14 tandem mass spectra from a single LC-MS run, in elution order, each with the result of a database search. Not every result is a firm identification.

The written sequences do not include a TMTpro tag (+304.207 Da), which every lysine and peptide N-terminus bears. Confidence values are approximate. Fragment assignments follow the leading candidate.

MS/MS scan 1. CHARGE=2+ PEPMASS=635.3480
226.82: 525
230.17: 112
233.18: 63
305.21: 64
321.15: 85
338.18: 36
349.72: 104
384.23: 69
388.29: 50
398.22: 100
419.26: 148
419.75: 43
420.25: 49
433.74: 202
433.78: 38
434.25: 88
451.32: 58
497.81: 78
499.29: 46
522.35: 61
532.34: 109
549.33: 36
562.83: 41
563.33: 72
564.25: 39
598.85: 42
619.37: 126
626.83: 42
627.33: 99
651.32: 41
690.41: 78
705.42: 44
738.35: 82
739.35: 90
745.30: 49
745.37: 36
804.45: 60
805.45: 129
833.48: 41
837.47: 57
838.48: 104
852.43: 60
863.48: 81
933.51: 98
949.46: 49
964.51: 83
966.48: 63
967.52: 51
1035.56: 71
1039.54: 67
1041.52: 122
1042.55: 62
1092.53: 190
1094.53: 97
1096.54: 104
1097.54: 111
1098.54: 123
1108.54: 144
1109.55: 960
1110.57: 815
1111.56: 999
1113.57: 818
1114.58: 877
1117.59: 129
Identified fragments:
ion	m/z
b1	419.26
b3	619.37
b2	532.34
y2-NH3	321.15
y6	738.35
b4	690.41
intact tag	305.21
b5	804.45
p-NH3 2+	626.83
y5	651.32
y2	338.18
Candidates, best first:
- NISANQYR, fairly confident
PTMs: only the fixed ones | Theoretical neutral mass: 1268.6798 Da | Precursor error: +1.3 ppm

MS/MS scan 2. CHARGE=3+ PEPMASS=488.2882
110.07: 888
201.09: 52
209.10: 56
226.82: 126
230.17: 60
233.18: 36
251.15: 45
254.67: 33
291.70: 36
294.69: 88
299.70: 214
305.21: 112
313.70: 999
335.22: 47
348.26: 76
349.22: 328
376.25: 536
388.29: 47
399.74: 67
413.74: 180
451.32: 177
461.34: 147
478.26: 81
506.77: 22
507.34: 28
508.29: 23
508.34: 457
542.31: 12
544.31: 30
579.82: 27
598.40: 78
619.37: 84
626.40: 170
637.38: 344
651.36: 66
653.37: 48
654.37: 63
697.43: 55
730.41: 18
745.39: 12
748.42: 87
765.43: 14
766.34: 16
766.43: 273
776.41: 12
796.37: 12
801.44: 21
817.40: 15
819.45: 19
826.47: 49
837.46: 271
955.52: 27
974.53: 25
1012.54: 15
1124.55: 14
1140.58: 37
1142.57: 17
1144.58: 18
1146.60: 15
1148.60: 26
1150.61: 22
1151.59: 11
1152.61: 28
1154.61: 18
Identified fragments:
ion	m/z
b3 2+	313.70
imm. H	110.07
b1	376.25
y2	508.34
y3	637.38
b4 2+	349.22
y4	766.43
y5	837.46
b5 2+	413.74
y1	451.32
b3	626.40
a2	461.34
intact tag	305.21
y4-H2O	748.42
y3-H2O	619.37
b6 2+	478.26
a3	598.40
a1	348.26
int. HA	209.10
b4	697.43
int. AE	201.09
b5	826.47
int. IH	251.15
y2 2+	254.67
y7 2+	544.31
b6	955.52
y6	974.53
b7 2+	506.77
y5-H2O	819.45
b7	1012.54
Candidates, best first:
- AIHAEEGK, tentative
- ALHAEEGK, tentative

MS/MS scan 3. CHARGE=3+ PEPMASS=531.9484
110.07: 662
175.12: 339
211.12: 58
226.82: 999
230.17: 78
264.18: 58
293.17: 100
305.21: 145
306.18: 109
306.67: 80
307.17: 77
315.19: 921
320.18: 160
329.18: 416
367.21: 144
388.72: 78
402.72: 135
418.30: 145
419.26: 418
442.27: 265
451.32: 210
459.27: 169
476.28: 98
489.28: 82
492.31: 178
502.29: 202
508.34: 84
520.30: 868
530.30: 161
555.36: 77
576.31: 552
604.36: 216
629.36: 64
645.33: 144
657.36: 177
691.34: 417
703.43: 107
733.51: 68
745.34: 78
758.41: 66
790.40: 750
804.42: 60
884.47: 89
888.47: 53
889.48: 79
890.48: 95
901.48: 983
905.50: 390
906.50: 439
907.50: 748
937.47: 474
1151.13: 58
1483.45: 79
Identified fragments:
ion	m/z
b2	520.30
y7	790.40
imm. H	110.07
y5	576.31
y8	937.47
b1	419.26
y6	691.34
b3 2+	329.18
y1	175.12
b2-H2O	502.29
a2	492.31
b3	657.36
b3-H2O 2+	320.18
intact tag	305.21
b4 2+	402.72
y4	489.28
a3	629.36
Candidates, best first:
- NTHFVDSNLSR, confident
PTMs: only the fixed ones | Theoretical neutral mass: 1592.8232 Da | Precursor error: +0.1 ppm

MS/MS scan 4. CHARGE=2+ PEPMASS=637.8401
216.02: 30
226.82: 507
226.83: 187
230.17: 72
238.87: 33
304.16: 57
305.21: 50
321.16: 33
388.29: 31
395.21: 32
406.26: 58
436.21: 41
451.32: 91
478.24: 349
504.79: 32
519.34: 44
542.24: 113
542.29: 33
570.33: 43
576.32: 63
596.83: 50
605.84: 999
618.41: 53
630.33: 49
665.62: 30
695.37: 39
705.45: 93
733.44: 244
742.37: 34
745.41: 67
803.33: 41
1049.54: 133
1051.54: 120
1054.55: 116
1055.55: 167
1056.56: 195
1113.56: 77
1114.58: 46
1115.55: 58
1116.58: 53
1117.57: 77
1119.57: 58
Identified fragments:
ion	m/z
p-CH4SO 2+	605.84
y4-CH4SO	478.24
b4	733.44
y4	542.24
a4	705.45
b1	406.26
b3	618.41
intact tag	305.21
b2	519.34
y2-NH3	321.16
y3	395.21
Candidates, best first:
- TIVDM(ox)GYR, fairly confident
PTMs: oxidation on M5 | Theoretical neutral mass: 1273.6661 Da | Precursor error: -0.4 ppm

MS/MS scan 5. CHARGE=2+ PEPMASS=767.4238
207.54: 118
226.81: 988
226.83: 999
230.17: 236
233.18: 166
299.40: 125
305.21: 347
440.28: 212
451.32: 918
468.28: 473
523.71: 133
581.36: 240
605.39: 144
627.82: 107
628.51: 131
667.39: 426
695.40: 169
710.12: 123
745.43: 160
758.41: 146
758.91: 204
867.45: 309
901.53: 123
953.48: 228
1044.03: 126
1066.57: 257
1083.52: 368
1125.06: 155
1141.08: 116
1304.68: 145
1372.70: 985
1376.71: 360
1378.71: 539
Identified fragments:
ion	m/z
y1	451.32
b1	468.28
y3	667.39
b7	1083.52
intact tag	305.21
b5	867.45
y7	1066.57
b2	581.36
y6	953.48
a1	440.28
p-NH3 2+	758.91
b3	695.40
Candidates, best first:
- YINGDTDK, confident
PTMs: only the fixed ones | Theoretical neutral mass: 1532.8332 Da | Precursor error: -0.1 ppm

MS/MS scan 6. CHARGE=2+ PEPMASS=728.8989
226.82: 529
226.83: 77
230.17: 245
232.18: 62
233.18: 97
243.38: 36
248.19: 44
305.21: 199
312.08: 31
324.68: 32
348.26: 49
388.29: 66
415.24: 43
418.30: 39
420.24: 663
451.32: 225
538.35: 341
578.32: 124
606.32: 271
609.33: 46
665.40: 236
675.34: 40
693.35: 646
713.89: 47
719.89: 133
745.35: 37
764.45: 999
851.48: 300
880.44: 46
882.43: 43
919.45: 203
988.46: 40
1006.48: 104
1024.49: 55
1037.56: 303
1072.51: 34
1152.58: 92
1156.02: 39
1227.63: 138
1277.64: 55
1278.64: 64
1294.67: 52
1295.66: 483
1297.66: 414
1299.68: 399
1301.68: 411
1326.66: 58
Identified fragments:
ion	m/z
y4	764.45
b1	420.24
b3	693.35
y2	538.35
y6	1037.56
y5	851.48
b2	606.32
y1	451.32
b5	919.45
intact tag	305.21
p-H2O 2+	719.89
a2	578.32
b6	1006.48
b3-H2O	675.34
Candidates, best first:
- DWSPESK, confident
PTMs: only the fixed ones | Theoretical neutral mass: 1455.7855 Da | Precursor error: -1.5 ppm

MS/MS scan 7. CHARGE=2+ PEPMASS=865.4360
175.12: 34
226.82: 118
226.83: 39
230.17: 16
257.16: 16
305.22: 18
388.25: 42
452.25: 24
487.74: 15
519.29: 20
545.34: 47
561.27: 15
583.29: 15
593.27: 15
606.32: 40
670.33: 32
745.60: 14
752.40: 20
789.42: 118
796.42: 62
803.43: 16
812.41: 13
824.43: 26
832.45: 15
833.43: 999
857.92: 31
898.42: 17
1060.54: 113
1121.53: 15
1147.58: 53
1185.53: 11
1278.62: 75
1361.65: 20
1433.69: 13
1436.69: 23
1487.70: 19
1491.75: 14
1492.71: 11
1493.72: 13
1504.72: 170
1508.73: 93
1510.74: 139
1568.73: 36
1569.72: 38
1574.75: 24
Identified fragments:
ion	m/z
p-CH4SO 2+	833.43
y10	1060.54
y12	1278.62
y11	1147.58
y5	545.34
b3-CH4SO	606.32
y1	175.12
b3	670.33
b1	452.25
b2-CH4SO	519.29
intact tag	305.22
b5	898.42
y2-NH3	257.16
y8	832.45
b2	583.29
b8-CH4SO	1121.53
b12-CH4SO	1491.75
b8	1185.53
Candidates, best first:
- M(ox)MSPMSAEATVVR, confident
PTMs: oxidation on M1 | Theoretical neutral mass: 1728.8533 Da | Precursor error: +2.4 ppm

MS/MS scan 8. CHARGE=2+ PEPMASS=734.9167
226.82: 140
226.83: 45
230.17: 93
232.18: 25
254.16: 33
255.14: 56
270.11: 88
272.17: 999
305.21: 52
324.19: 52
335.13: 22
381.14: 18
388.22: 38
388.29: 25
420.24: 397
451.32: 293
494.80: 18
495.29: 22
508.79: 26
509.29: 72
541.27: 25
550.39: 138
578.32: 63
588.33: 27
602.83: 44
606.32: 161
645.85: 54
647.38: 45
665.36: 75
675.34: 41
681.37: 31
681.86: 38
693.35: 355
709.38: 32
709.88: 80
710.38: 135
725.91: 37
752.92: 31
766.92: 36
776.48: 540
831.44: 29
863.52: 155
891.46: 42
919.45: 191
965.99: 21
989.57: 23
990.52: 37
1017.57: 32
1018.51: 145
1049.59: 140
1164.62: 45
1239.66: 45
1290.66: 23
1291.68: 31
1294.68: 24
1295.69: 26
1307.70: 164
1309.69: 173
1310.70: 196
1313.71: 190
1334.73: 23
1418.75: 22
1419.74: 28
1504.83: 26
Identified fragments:
ion	m/z
y4	776.48
b1	420.24
b3	693.35
y1	451.32
b5	919.45
b2	606.32
y5	863.52
b6	1018.51
y6	1049.59
y2	550.39
a3	665.36
a2	578.32
intact tag	305.21
a5	891.46
b3-H2O	675.34
p-H2O 2+	725.91
a6	990.52
Candidates, best first:
- DWSPEVK, confident
PTMs: only the fixed ones | Theoretical neutral mass: 1467.8219 Da | Precursor error: -2.1 ppm

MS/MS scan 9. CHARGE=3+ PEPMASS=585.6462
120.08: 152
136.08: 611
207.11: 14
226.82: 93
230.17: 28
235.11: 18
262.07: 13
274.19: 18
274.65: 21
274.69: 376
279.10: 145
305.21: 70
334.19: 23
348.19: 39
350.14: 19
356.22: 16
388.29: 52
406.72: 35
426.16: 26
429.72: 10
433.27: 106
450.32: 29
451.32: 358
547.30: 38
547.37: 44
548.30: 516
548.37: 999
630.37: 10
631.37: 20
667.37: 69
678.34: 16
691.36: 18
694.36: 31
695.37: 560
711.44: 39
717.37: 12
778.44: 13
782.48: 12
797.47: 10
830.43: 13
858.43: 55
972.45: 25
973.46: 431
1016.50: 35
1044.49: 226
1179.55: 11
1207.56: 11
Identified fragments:
ion	m/z
y2	548.37
imm. Y	136.08
b3	695.37
b2	548.30
b5	973.46
y2 2+	274.69
y1	451.32
b6	1044.49
imm. F	120.08
int. YD	279.10
b1	433.27
intact tag	305.21
a3	667.37
b4	858.43
y3	711.44
a6	1016.50
int. DFY	426.16
int. YDA	350.14
int. AY	235.11
y3 2+	356.22
b3-NH3	678.34
int. AY-CO	207.11
a4	830.43
y4	782.48
b7	1207.56
Candidates, best first:
- QDFYDAYPK, confident
PTMs: only the fixed ones | Theoretical neutral mass: 1753.9172 Da | Precursor error: -0.3 ppm

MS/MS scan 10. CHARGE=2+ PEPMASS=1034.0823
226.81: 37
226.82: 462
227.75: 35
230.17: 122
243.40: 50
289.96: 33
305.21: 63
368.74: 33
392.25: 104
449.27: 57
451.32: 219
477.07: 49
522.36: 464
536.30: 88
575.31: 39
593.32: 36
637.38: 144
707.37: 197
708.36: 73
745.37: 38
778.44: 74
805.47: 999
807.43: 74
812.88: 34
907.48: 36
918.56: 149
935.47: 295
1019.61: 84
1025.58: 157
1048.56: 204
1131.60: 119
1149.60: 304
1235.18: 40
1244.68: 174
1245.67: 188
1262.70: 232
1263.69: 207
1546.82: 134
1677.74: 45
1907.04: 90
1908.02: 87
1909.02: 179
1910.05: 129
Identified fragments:
ion	m/z
y5	805.47
y2	522.36
b9	1149.60
b7	935.47
b10	1262.70
y1	451.32
b8	1048.56
b5	707.37
b10-NH3	1245.67
b10-H2O	1244.68
p-NH3 2+	1025.58
y6	918.56
y3	637.38
b9-H2O	1131.60
b1	392.25
b3	536.30
y7	1019.61
intact tag	305.21
b2	449.27
b4-H2O	575.31
b4	593.32
a7	907.48
Candidates, best first:
- SGSGNVELTLPADAK, confident
PTMs: only the fixed ones | Theoretical neutral mass: 2066.1505 Da | Precursor error: -0.2 ppm

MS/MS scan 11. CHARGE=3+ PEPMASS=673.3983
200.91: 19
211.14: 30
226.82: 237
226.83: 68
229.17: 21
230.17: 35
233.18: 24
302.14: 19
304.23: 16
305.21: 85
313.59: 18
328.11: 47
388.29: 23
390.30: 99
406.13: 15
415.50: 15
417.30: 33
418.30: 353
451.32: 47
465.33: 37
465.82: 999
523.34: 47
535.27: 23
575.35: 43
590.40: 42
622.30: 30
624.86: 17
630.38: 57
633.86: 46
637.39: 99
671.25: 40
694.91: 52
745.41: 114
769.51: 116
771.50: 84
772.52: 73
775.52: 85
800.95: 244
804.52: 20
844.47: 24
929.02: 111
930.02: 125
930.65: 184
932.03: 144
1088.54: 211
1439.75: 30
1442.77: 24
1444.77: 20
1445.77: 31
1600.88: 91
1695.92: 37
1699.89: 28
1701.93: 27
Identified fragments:
ion	m/z
y5 2+	465.82
b1	418.30
y11 2+	800.95
b7	1088.54
y5	930.65
b4	745.41
y8 2+	637.39
a1	390.30
y11	1600.88
intact tag	305.21
b3	630.38
y9 2+	694.91
int. PDD	328.11
y6 2+	523.34
y2-NH3	590.40
int. PDDVED	671.25
y4 2+	417.30
int. PL	211.14
b5	844.47
Candidates, best first:
- LPDDVEDPLIKR, confident
PTMs: only the fixed ones | Theoretical neutral mass: 2017.1705 Da | Precursor error: +1.3 ppm

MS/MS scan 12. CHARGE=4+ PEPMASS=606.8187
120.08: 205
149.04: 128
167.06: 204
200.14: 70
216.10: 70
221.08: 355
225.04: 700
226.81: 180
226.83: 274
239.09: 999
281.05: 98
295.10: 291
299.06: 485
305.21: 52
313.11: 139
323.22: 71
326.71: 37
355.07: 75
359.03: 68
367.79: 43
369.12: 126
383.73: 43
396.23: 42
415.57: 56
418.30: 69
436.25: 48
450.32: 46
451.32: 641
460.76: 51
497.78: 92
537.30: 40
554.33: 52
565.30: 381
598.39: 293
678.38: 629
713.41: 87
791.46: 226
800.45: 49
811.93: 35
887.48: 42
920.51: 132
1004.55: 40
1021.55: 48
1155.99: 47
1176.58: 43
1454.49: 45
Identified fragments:
ion	m/z
y1	451.32
b3	678.38
b2	565.30
y2	598.39
b4	791.46
imm. F	120.08
b5	920.51
y3	713.41
intact tag	305.21
y4	800.45
b1	436.25
b6	1021.55
y5	887.48
a2	537.30
Candidates, best first:
- MEILETNIDSSSSDFK, confident
PTMs: only the fixed ones | Theoretical neutral mass: 2423.2387 Da | Precursor error: +2.9 ppm

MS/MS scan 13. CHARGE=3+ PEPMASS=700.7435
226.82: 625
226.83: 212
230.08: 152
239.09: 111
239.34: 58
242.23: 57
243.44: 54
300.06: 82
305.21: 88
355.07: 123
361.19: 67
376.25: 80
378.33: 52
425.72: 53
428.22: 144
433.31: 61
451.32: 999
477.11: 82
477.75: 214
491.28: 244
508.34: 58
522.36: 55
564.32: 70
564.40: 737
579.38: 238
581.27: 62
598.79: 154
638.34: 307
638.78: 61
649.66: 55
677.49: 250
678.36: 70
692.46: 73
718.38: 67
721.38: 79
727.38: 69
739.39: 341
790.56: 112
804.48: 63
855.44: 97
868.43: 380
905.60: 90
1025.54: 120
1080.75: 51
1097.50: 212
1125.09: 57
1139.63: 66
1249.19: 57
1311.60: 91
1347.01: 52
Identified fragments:
ion	m/z
y1	451.32
y3	579.38
b6	1025.54
b4	855.44
intact tag	305.21
y4	692.46
b2	564.32
b3	727.38
y1-H2O	433.31
y2	522.36
Candidates, best first:
- QMYQVAIQAAIGAK, confident
PTMs: only the fixed ones | Theoretical neutral mass: 2099.2058 Da | Precursor error: +1.4 ppm

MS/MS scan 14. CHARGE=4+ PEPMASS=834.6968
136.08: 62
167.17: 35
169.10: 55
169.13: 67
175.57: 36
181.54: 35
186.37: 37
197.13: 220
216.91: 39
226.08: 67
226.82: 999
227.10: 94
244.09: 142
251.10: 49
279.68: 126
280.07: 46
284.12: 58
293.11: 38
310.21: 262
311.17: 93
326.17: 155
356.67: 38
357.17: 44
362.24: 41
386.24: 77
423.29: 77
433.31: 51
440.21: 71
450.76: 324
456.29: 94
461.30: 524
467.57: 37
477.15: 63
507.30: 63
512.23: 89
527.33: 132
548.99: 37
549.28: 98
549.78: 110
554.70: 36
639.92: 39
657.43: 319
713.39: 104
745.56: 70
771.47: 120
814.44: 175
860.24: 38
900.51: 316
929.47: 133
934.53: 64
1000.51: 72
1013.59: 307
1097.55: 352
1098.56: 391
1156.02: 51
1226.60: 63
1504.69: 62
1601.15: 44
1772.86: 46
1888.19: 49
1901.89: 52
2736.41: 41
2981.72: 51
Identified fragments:
ion	m/z
b2	461.30
y11 M+1	1098.56
y11	1097.55
b4	657.43
b6	900.51
b7	1013.59
int. LPV	310.21
y8	814.44
int. PEV	326.17
y9	929.47
y5	527.33
b5	771.47
y11 2+ M+1	549.78
y7	713.39
y11 2+	549.28
y4	456.29
int. PVN	311.17
int. PEVAD	512.23
int. LPVI	423.29
y10	1000.51
int. PVNE	440.21
y12	1226.60
imm. Y	136.08
y14	1504.69
int. PAD	284.12
a2	433.31
int. NEL	357.17
b1	362.24
Candidates, best first:
- GVPVNELPVILPEVADYEPADTGEAPLAR, confident
PTMs: only the fixed ones | Theoretical neutral mass: 3334.7621 Da | Precursor error: -1.2 ppm

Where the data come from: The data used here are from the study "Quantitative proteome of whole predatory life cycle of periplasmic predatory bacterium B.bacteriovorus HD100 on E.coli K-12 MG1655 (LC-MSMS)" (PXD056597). Species sampled: Bdellovibrio bacteriovorus HD100. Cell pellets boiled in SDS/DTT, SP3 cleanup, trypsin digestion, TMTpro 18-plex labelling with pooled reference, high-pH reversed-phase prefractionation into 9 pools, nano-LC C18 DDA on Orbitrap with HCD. Enzymatic digestion was performed using trypsin. Measured on Orbitrap Fusion Lumos.